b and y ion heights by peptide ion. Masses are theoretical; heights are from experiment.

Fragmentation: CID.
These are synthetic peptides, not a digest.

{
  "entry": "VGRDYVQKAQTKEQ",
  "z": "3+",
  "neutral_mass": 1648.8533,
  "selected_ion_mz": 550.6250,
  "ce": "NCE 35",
  "ms2": [[157.0972, 1, "b2"], [157.1028, 1, "b3 2+"], [253.1345, 1, "y4 2+"], [276.1190, 4, "y2"], [296.1479, 1, "b5 2+"], [313.1983, 3, "b3"], [317.1638, 1, "y5 2+"], [345.6821, 5, "b6 2+"], [352.6823, 3, "y6 2+"], [404.2140, 11, "y3"], [409.7114, 8, "b7 2+"], [416.7298, 26, "y7 2+"], [428.2252, 21, "b4"], [473.7589, 16, "b8 2+"], [480.7591, 5, "y8 2+"], [505.2617, 39, "y4"], [509.2774, 80, "b9 2+"], [530.2933, 5, "y9 2+"], [573.3067, 14, "b10 2+"], [591.2885, 18, "b5"], [611.8250, 17, "y10 2+"], [623.8306, 10, "b11 2+"], [633.3203, 38, "y5"], [669.3384, 9, "y11 2+"], [687.8781, 42, "b12 2+"], [690.3569, 65, "b6"], [704.3574, 100, "y6"], [747.3890, 1, "y12 2+"], [752.3994, 82, "b13 2+"], [775.8997, 2, "y13 2+"], [818.4155, 98, "b7"], [832.4523, 25, "y7"], [946.5105, 19, "b8"], [960.5109, 2, "y8"], [1017.5476, 3, "b9"], [1059.5793, 1, "y9"], [1145.6062, 1, "b10"], [1246.6538, 1, "b11"]]
}

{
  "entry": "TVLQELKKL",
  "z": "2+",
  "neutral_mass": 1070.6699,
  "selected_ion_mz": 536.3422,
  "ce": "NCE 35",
  "ms2": [[201.1234, 29, "b2"], [251.1916, 1, "y4 2+"], [260.1969, 22, "y2"], [314.2074, 7, "b3"], [379.7422, 7, "y6 2+"], [388.2918, 11, "y3"], [406.7475, 1, "b7 2+"], [436.2842, 100, "y7 2+"], [442.2660, 3, "b4"], [470.7949, 12, "b8 2+"], [485.8184, 12, "y8 2+"], [501.3759, 13, "y4"], [571.3086, 9, "b5"], [630.4185, 20, "y5"], [684.3926, 16, "b6"], [758.4771, 26, "y6"], [812.4876, 9, "b7"], [871.5612, 61, "y7"], [940.5826, 5, "b8"], [970.6295, 1, "y8"]]
}

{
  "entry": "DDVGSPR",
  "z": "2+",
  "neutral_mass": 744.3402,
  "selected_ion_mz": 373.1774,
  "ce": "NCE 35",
  "ms2": [[175.1190, 3, "y1"], [231.0612, 22, "b2"], [258.1505, 9, "y5 2+"], [272.1717, 6, "y2"], [315.6639, 2, "y6 2+"], [330.1296, 51, "b3"], [359.2037, 11, "y3"], [387.1510, 5, "b4"], [416.2252, 100, "y4"], [474.1831, 4, "b5"], [515.2936, 35, "y5"], [571.2358, 1, "b6"], [630.3206, 1, "y6"]]
}

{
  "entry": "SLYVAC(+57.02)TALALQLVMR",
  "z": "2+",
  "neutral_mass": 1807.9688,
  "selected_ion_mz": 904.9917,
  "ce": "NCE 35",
  "ms2": [[306.1594, 15, "y2"], [364.1867, 5, "b3"], [405.2278, 26, "y3"], [463.2551, 10, "b4"], [472.2915, 3, "y8 2+"], [507.8101, 3, "y9 2+"], [518.3119, 52, "y4"], [534.2922, 12, "b5"], [558.3339, 8, "y10 2+"], [638.3492, 12, "y11 2+"], [646.3705, 77, "y5"], [694.3229, 14, "b6"], [723.4020, 8, "y13 2+"], [759.4545, 92, "y6"], [795.3705, 22, "b7"], [804.9337, 24, "y14 2+"], [830.4917, 100, "y7"], [861.4757, 52, "y15 2+"], [866.4077, 37, "b8"], [943.5757, 55, "y8"], [979.4918, 26, "b9"], [1014.6129, 29, "y9"], [1050.5288, 36, "b10"], [1115.6605, 28, "y10"], [1163.6129, 44, "b11"], [1275.6912, 27, "y11"], [1291.6715, 21, "b12"], [1346.7283, 24, "y12"], [1404.7555, 19, "b13"], [1445.7968, 5, "y13"], [1503.8240, 23, "b14"], [1634.8645, 15, "b15"]]
}

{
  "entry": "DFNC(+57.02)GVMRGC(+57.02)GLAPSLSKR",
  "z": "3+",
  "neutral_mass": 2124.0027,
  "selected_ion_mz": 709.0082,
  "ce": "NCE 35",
  "ms2": [[252.1686, 1, "y4 2+"], [263.1026, 2, "b2"], [295.6847, 1, "y5 2+"], [303.2139, 1, "y2"], [344.2110, 19, "y6 2+"], [377.1456, 3, "b3"], [379.7296, 6, "y7 2+"], [390.2459, 3, "y3"], [436.2716, 2, "y8 2+"], [464.7823, 2, "y9 2+"], [490.7075, 1, "b8 2+"], [503.3300, 5, "y4"], [519.2182, 2, "b9 2+"], [537.1762, 5, "b4"], [544.7977, 3, "y10 2+"], [573.3084, 5, "y11 2+"], [590.3621, 9, "y5"], [594.1977, 4, "b5"], [599.2335, 3, "b10 2+"], [627.7443, 8, "b11 2+"], [651.3589, 24, "y12 2+"], [684.2863, 11, "b12 2+"], [687.4148, 100, "y6"], [693.2661, 5, "b6"], [716.8792, 21, "y13 2+"], [719.8049, 6, "b13 2+"], [758.4519, 26, "y7"], [766.4134, 9, "y14 2+"], [768.3312, 3, "b14 2+"], [794.9241, 58, "y15 2+"], [811.8472, 1, "b15 2+"], [824.3066, 18, "b7"], [868.3893, 4, "b16 2+"], [871.5359, 4, "y8"], [874.9395, 23, "y16 2+"], [911.9053, 2, "b17 2+"], [928.5574, 7, "y9"], [931.9609, 39, "y17 2+"], [975.9528, 8, "b18 2+"], [980.4077, 3, "b8"], [1005.4951, 1, "y18 2+"], [1037.4292, 1, "b9"], [1088.5881, 2, "y10"], [1145.6095, 3, "y11"], [1197.4598, 1, "b10"], [1254.4812, 2, "b11"], [1301.7107, 1, "y12"], [1367.5653, 3, "b12"], [1432.7511, 1, "y13"], [1438.6024, 6, "b13"], [1735.7712, 1, "b16"]]
}

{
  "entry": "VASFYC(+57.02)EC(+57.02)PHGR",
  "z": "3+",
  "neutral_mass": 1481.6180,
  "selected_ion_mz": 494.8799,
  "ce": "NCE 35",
  "ms2": [[171.1128, 5, "b2"], [175.1190, 1, "y1"], [185.1033, 1, "y3 2+"], [232.1404, 1, "y2"], [233.6297, 1, "y4 2+"], [258.1448, 2, "b3"], [313.6450, 2, "y5 2+"], [369.1993, 1, "y3"], [378.1663, 1, "y6 2+"], [405.2133, 1, "b4"], [458.1816, 8, "y7 2+"], [466.2521, 2, "y4"], [539.7133, 22, "y8 2+"], [568.2766, 1, "b5"], [613.2475, 12, "y9 2+"], [626.2497, 1, "b10 2+"], [626.2827, 1, "y5"], [654.7604, 1, "b11 2+"], [656.7635, 100, "y10 2+"], [692.2820, 13, "y11 2+"], [728.3073, 1, "b6"], [755.3253, 1, "y6"], [857.3498, 1, "b7"], [915.3560, 1, "y7"], [1017.3805, 1, "b8"], [1078.4193, 1, "y8"]]
}

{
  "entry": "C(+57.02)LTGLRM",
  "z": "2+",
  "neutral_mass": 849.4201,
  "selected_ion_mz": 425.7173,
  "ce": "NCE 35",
  "ms2": [[150.0583, 1, "y1"], [274.1220, 35, "b2"], [289.1600, 3, "y5 2+"], [306.1594, 8, "y2"], [345.7020, 1, "y6 2+"], [351.1918, 13, "b6 2+"], [375.1697, 15, "b3"], [419.2435, 4, "y3"], [432.1911, 1, "b4"], [476.2650, 24, "y4"], [545.2752, 2, "b5"], [577.3126, 100, "y5"], [690.3967, 2, "y6"], [701.3763, 4, "b6"]]
}

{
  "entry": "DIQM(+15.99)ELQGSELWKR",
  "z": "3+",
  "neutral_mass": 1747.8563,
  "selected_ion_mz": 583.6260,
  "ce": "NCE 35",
  "ms2": [[175.1190, 1, "y1"], [229.1183, 8, "b2"], [245.1503, 1, "y3 2+"], [301.6923, 1, "y4 2+"], [303.2139, 1, "y2"], [357.1768, 4, "b3"], [366.2136, 1, "y5 2+"], [409.7296, 1, "y6 2+"], [438.2403, 8, "y7 2+"], [489.2932, 1, "y3"], [502.2696, 13, "y8 2+"], [504.2122, 3, "b4"], [558.8116, 7, "y9 2+"], [602.3773, 1, "y4"], [623.3329, 14, "y10 2+"], [633.2549, 2, "b5"], [696.8506, 55, "y11 2+"], [731.4199, 1, "y5"], [746.3389, 2, "b6"], [760.8799, 100, "y12 2+"], [817.4219, 1, "y13 2+"], [818.4519, 1, "y6"], [874.3975, 1, "b7"], [875.4734, 1, "y7"], [931.4189, 1, "b8"], [1003.5320, 1, "y8"], [1018.4510, 1, "b9"], [1116.6160, 1, "y9"], [1147.4935, 1, "b10"], [1245.6586, 1, "y10"], [1260.5776, 1, "b11"], [1446.6570, 1, "b12"]]
}